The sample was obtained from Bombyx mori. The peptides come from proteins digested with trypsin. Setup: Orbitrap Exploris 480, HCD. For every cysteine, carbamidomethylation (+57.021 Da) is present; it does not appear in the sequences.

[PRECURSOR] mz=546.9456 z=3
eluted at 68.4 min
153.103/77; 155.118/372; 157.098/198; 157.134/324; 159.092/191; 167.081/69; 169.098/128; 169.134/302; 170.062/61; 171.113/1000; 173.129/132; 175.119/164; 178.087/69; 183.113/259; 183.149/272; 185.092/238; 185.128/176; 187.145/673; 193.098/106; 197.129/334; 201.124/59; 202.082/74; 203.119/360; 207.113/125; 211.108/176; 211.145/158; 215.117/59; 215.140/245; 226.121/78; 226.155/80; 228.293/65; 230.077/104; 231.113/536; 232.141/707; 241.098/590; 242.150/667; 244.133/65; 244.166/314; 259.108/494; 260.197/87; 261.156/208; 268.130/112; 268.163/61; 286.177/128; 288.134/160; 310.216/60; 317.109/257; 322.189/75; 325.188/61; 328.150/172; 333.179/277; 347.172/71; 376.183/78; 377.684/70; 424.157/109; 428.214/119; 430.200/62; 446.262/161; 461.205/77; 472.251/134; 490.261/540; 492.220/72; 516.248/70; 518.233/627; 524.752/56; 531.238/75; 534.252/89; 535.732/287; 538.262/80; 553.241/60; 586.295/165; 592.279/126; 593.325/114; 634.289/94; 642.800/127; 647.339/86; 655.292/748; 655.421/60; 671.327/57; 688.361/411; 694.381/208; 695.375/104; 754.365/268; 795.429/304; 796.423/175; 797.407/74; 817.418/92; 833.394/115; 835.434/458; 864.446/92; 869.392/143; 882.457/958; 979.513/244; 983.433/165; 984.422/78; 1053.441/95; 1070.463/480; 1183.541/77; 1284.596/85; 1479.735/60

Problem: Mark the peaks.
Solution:
  153.10 b2-H2O
  171.11 b2
  175.12 y1
  215.12 y2-NH3
  232.14 y2
  242.15 b3
  286.18 int. ALT
  317.11 int. SND
  328.15 y6 2+
  347.17 y3
  377.68 y7 2+
  424.16 int. HGND
  492.22 y9 2+
  518.23 y5
  535.73 y10 2+
  592.28 y11 2+
  634.29 y12-NH3 2+
  642.80 y12 2+
  655.29 y6
  754.37 y7
  869.39 y8
  983.43 y9
  1053.44 y10-NH3
  1070.46 y10
  1183.54 y11
  1284.60 y12

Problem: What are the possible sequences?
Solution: GLALTLSNDVHGNDGR
How sure: almost certain, 99%

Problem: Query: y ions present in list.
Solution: y1, y2, y3, y5, y6, y7, y8, y9, y10, y11 and y12.

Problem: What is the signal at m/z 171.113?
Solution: m/z 171.113 represents b2, namely the first 2 residues (GL), charge 1+.

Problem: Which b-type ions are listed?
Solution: b2 and b3.